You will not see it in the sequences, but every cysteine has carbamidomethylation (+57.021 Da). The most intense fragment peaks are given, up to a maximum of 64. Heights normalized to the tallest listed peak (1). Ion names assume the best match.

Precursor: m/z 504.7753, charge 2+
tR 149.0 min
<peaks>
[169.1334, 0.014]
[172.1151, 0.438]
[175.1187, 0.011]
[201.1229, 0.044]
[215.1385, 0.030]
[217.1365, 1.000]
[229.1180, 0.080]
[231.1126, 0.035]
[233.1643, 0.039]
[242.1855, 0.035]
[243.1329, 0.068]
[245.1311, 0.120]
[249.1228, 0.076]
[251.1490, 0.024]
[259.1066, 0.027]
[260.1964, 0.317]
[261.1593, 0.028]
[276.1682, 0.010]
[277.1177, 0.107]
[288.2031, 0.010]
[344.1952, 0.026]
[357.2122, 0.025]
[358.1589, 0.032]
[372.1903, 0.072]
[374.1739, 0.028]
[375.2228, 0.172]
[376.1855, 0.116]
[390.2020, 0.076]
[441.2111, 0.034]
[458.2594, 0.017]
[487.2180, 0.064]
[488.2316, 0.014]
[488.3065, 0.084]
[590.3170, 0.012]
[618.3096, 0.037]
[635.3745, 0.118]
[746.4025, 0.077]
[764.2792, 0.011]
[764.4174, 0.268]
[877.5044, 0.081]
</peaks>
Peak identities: 260.20 [y2]; 375.22 [y3]; 488.31 [y4]; 635.37 [y5]; 764.42 [y6]; 877.50 [y7]; 245.13 [b2]; 374.17 [b3]; 242.19 [y2-H2O]; 357.21 [y3-H2O]; 746.40 [y6-H2O]; 217.14 [a2]; 201.12 [internal-ID-CO]; 215.14 [internal-IE-CO]; 229.12 [internal-ID]; 233.16 [internal-FI-CO]; 243.13 [internal-IE]; 249.12 [internal-EF-CO]; 259.11 [internal-EF-H2O]; 261.16 [internal-FI]; 277.12 [internal-EF]; 372.19 [internal-IEF-H2O]; 376.19 [internal-FID]; 390.20 [internal-IEF]
Match: MIEFIDLK 99%
Mods: none
Elemental formula: C47H77N9O13S
Calculated monoisotopic mass: 1007.5362 Da
Matched intensity: 80%
Backbone bonds with an ion: 6 of 7
Protein match: UDP-2-acetamido-2-deoxy-3-oxo-D-glucuronate aminotransferase (wbpE, Q9HZ76)
Position in protein: 1-8
Organism: Pseudomonas aeruginosa
Neutral mass: 1007.536 Da

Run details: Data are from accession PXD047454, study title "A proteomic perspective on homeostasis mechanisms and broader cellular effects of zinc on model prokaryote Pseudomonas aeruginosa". Source organism: Pseudomonas aeruginosa PAO1. Sample details: material: cells; medium: M9 minimal medium; time: 16 h (mid-log phase). Enzyme: trypsin. The data come from Q Exactive.